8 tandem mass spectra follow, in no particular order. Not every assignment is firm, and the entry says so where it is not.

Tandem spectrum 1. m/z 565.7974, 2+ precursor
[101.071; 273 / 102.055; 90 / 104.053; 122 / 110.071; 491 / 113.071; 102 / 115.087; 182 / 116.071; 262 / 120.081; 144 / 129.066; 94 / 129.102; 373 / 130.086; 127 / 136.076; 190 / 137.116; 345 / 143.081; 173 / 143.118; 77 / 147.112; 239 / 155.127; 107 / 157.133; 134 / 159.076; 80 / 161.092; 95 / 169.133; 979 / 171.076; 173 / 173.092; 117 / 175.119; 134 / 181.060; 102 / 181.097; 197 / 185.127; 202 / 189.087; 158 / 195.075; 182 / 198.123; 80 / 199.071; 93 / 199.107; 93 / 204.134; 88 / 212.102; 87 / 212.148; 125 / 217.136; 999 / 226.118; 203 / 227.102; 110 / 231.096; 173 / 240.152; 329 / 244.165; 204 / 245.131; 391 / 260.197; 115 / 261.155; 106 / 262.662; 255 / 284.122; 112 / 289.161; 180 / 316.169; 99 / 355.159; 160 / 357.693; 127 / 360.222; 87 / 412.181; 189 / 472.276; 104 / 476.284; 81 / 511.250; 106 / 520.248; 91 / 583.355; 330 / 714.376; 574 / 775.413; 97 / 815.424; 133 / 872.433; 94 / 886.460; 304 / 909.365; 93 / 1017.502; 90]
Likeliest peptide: IMATPE(+57.02)QVGK (confidence 0.40)
Measured neutral mass: 1129.580 Da
Fragment ions:
- 101.071: Q immonium
- 104.053: M immonium
- 129.102: y1-H2O
- 130.086: y1-NH3
- 147.112: y1
- 204.134: y2
- 217.136: a2
- 245.131: b2
- 316.169: b3
- 357.693: y6²⁺
- 412.181: int(PE(+57.02)Q)
- 511.250: int(PE(+57.02)QV)
- 714.376: y6
- 815.424: y7
- 886.460: y8
- 1017.502: y9

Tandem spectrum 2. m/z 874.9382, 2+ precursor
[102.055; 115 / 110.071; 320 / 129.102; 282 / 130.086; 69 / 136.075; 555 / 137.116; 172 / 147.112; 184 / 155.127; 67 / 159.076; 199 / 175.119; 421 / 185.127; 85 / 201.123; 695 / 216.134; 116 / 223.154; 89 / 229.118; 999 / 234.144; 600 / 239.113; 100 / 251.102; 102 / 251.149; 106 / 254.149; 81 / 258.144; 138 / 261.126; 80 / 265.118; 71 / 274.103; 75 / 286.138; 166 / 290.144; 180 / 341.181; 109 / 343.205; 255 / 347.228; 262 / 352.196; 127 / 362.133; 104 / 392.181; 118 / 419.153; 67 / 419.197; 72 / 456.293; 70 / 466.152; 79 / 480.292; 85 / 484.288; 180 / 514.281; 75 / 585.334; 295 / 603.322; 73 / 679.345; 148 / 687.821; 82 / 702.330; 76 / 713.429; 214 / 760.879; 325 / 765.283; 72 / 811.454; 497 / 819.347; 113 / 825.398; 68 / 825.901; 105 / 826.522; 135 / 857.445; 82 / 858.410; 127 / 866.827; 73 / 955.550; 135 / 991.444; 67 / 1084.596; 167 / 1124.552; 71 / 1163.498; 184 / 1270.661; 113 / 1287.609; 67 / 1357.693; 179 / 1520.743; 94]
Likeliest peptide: VEYSE(+57.02)EELKTHISK (confidence 0.75)
Measured neutral mass: 1747.862 Da
Fragment ions:
- 102.055: E immonium
- 110.071: H immonium
- 129.102: y1-H2O
- 130.086: y1-NH3
- 136.075: Y immonium
- 147.112: y1
- 201.123: a2
- 216.134: y2-H2O
- 223.154: int(HI-CO)
- 229.118: b2
- 234.144: y2
- 239.113: int(TH)
- 251.102: int(YS)
- 251.149: int(HI)
- 274.103: int(SE(+57.02))
- 347.228: y3
- 352.196: int(THI)
- 392.181: b3
- 480.292: int(LKTH)
- 484.288: y4
- 585.334: y5
- 679.345: y11²⁺
- 713.429: y6
- 760.879: y12²⁺
- 825.398: y13²⁺
- 825.901: y13²⁺ M+1
- 955.550: y8
- 1084.596: y9
- 1270.661: y10
- 1357.693: y11
- 1520.743: y12

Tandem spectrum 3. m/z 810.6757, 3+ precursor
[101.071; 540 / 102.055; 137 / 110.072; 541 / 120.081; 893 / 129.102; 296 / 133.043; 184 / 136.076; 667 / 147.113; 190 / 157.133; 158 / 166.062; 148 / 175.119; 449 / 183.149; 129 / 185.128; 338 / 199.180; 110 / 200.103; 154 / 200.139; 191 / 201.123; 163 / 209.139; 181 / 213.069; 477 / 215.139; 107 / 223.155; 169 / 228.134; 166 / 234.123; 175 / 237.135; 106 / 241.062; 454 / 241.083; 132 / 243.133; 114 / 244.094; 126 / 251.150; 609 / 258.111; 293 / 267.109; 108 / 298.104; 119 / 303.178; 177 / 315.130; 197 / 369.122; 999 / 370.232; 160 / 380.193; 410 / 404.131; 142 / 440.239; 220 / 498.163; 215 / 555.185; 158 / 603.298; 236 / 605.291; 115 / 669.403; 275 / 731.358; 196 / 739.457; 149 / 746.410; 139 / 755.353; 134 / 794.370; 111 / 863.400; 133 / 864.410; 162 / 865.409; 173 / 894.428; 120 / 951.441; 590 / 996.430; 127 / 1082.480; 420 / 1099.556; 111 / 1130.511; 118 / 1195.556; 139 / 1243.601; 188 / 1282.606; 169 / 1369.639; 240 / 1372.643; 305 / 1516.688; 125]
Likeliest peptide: C(+39.99)PQEGC(+57.02)GAAFSSLMGYQYHQR (confidence 0.75)
Measured neutral mass: 2429.005 Da
Fragment ions:
- 101.071: Q immonium
- 102.055: E immonium
- 110.072: H immonium
- 120.081: F immonium
- 133.043: C(cam) immonium
- 136.076: Y immonium
- 175.119: y1
- 200.103: int(GAA)
- 201.123: int(SL)
- 213.069: a2
- 241.062: b2
- 303.178: y2
- 315.130: int(QEG)
- 369.122: b3
- 440.239: y3
- 498.163: b4
- 555.185: b5
- 603.298: y4
- 731.358: y5
- 794.370: y13²⁺
- 894.428: y6
- 951.441: y7
- 1082.480: y8
- 1195.556: y9
- 1282.606: y10
- 1369.639: y11
- 1516.688: y12

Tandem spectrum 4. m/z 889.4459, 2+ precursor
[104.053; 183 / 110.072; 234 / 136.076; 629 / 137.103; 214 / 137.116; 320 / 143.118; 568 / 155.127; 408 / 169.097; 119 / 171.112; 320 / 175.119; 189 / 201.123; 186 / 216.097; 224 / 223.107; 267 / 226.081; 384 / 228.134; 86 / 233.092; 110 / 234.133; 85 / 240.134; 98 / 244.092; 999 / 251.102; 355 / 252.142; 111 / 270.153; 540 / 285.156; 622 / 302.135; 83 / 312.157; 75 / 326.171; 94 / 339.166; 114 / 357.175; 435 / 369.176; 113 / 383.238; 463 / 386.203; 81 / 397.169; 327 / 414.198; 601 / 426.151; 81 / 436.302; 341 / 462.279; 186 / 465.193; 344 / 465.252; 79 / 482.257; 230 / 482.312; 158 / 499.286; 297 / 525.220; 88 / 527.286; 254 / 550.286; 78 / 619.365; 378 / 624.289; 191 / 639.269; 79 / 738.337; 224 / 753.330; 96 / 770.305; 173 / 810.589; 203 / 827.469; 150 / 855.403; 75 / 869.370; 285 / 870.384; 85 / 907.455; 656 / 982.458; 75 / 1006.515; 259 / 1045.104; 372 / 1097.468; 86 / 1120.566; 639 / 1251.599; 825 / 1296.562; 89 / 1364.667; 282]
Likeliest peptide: GLNELMNVC(+57.02)QHVLDK(+8.01) (confidence 0.99)
Calculated monoisotopic mass: 1776.8742 Da; Measured neutral mass: 1776.877 Da
Fragment ions:
- 104.053: M immonium
- 110.072: H immonium
- 137.116: y1-H2O
- 143.118: a2
- 155.127: y1
- 171.112: b2
- 216.097: int(NE-CO)
- 226.081: int(NE-H2O)
- 228.134: int(LN)
- 244.092: int(NE)
- 252.142: y2-H2O
- 270.153: y2
- 285.156: b3
- 339.166: int(LNE-H2O)
- 357.175: int(LNE)
- 383.238: y3
- 386.203: a4
- 397.169: b4-NH3
- 414.198: b4
- 482.312: y4
- 499.286: a5
- 525.220: int(VC(+57.02)QH)
- 527.286: b5
- 619.365: y5
- 907.455: y7
- 1006.515: y8
- 1120.566: y9
- 1251.599: y10

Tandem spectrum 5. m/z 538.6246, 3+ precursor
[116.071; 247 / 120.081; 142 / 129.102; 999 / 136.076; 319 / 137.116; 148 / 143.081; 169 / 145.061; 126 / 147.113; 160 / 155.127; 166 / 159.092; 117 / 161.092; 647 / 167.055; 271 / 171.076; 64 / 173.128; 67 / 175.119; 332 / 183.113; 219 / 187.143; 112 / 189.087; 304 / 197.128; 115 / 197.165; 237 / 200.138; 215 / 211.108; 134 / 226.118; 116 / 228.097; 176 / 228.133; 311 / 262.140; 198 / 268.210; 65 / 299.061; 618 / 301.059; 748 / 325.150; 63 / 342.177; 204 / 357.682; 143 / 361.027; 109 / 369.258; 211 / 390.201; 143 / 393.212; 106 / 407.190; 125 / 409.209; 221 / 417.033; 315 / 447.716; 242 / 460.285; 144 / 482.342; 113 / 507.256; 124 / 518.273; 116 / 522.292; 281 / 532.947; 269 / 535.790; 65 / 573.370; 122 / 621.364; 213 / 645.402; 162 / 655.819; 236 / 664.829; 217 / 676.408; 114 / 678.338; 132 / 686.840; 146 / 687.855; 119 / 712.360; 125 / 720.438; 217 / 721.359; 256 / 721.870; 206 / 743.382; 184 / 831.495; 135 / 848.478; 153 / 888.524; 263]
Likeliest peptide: KIEEIKDFLLTAR with a calcium ion in place of two protons (+37.947 Da) (unlocalised) (confidence 0.75)
Measured neutral mass: 1612.852 Da
Fragment ions:
- 120.081: F immonium
- 175.119: y1
- 390.201: b6²⁺
- 447.716: b7²⁺
- 460.285: y4
- 532.947: parent-NH3³⁺
- 573.370: y5
- 686.840: y11²⁺
- 720.438: y6
- 743.382: y12²⁺

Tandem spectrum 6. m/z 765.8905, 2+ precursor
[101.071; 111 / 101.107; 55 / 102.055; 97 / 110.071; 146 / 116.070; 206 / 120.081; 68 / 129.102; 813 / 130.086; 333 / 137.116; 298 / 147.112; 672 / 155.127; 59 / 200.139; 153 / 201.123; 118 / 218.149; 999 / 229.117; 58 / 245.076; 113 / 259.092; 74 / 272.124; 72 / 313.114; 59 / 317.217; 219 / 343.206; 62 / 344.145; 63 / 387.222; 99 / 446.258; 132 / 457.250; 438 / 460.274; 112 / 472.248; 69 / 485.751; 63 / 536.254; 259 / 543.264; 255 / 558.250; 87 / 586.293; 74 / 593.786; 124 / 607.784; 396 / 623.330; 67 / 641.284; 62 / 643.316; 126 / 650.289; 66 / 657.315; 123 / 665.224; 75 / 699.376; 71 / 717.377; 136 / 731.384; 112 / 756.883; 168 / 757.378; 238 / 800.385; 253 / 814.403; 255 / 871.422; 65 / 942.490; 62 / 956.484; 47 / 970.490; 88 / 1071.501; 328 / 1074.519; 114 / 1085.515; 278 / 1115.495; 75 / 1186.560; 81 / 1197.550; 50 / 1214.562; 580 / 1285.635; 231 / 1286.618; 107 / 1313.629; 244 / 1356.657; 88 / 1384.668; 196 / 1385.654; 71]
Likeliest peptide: no peptide assigned
Measured neutral mass: 1529.766 Da

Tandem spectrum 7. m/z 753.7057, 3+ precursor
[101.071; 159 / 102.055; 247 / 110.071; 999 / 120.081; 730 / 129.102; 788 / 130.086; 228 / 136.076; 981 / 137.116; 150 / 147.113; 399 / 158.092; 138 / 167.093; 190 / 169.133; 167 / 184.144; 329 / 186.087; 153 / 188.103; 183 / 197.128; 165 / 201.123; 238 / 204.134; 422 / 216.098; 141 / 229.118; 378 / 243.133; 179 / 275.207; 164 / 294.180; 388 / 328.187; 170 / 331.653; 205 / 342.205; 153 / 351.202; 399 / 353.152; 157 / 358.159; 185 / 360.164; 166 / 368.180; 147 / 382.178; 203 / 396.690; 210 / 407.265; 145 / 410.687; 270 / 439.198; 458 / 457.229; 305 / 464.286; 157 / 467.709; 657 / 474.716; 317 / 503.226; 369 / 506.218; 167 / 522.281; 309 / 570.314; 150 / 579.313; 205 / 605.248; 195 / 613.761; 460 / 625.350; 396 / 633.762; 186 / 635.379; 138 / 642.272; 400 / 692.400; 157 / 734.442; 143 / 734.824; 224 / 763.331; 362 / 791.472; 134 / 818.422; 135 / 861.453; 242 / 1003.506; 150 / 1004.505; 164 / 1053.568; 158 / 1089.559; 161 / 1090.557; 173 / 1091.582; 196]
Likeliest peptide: NTHATTH(+57.02)NAYDLEVIDIFK (confidence 0.50) or NTH(+57.02)ATTHNAYDLEVIDIFK (confidence 0.10)
Localization is not certain.
Measured neutral mass: 2258.095 Da
Fragment ions, taking the likeliest candidate:
- 102.055: E immonium
- 110.071: H immonium
- 120.081: F immonium
- 129.102: y1-H2O
- 130.086: y1-NH3
- 136.076: Y immonium
- 147.113: y1
- 158.092: int(NA-CO)
- 186.087: int(NA)
- 188.103: a2
- 201.123: int(DL-CO)
- 204.134: y3²⁺
- 216.098: b2
- 229.118: int(DL)
- 243.133: int(LE)
- 294.180: y2
- 328.187: int(VID)
- 353.152: b3
- 358.159: int(DLE)
- 407.265: y3
- 410.687: b7²⁺
- 457.229: int(DLEV)
- 467.709: b8²⁺
- 503.226: b9²⁺
- 633.762: b11-NH3²⁺
- 635.379: y5
- 642.272: b11²⁺
- 734.442: y6
- 763.331: b13²⁺

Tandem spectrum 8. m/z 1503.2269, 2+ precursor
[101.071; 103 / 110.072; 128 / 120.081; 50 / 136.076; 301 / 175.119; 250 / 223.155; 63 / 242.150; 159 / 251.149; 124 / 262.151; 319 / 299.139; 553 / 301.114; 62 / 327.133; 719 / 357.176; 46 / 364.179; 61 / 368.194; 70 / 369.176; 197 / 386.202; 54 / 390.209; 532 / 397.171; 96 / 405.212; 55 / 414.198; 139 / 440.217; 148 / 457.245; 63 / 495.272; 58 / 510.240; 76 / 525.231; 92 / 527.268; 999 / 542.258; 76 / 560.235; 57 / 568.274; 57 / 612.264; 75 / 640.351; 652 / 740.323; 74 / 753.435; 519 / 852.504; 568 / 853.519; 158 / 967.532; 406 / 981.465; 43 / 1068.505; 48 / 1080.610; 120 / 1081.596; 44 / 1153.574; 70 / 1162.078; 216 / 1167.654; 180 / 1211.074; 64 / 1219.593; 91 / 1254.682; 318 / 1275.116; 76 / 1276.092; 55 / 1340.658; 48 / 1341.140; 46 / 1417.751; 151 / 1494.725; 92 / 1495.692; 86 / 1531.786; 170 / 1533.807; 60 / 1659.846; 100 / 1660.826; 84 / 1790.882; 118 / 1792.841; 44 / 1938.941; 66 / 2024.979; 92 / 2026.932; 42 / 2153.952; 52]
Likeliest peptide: YYIQN(+0.98)GIQSFMQNYSSIDVLLHQSR (confidence 0.99)
Calculated monoisotopic mass: 3004.4389 Da; Measured neutral mass: 3004.439 Da
Fragment ions:
- 101.071: Q immonium
- 110.072: H immonium
- 120.081: F immonium
- 136.076: Y immonium
- 175.119: y1
- 223.155: int(LH-CO)
- 242.150: int(IQ)
- 251.149: int(LH)
- 262.151: y2
- 299.139: a2
- 301.114: int(QN(+0.98)G)
- 327.133: b2
- 357.176: int(IQN(+0.98))
- 386.202: int(GIQS)
- 390.209: y3
- 405.212: int(YIQ)
- 414.198: int(IQN(+0.98)G)
- 440.217: b3
- 510.240: y4-NH3
- 527.268: y4
- 568.274: b4
- 640.351: y5
- 740.323: b6
- 753.435: y6
- 852.504: y7
- 967.532: y8
- 981.465: b8
- 1068.505: b9
- 1080.610: y9
- 1153.574: y20-NH3²⁺
- 1162.078: y20²⁺
- 1167.654: y10
- 1211.074: y21-NH3²⁺
- 1219.593: y21²⁺
- 1254.682: y11
- 1275.116: y22-NH3²⁺
- 1417.751: y12
- 1494.725: parent-NH3²⁺
- 1531.786: y13
- 1659.846: y14
- 1790.882: y15
- 2024.979: y17
- 2153.952: b18

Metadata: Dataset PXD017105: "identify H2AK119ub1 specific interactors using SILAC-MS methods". The biological source of the sample is Homo sapiens. SILAC-labelled 293T nuclear extract; pull-down with biotinylated H2A or H2AK119ub1 mononucleosomes on streptavidin beads; light and heavy eluates combined, in-gel digested; nano-LC-MS/MS on Easy nLC 1000 with Q Exactive. Sample details: strain: HEK293T; material: nuclear extract pull-down; extract: mononucleosome pull-down, in-gel digest; bait: H2AK119ub1 mononucleosome and unmodified H2A mononucleosome mixed. The digestion used trypsin. Instrument used: Q Exactive. Fragmentation used: HCD.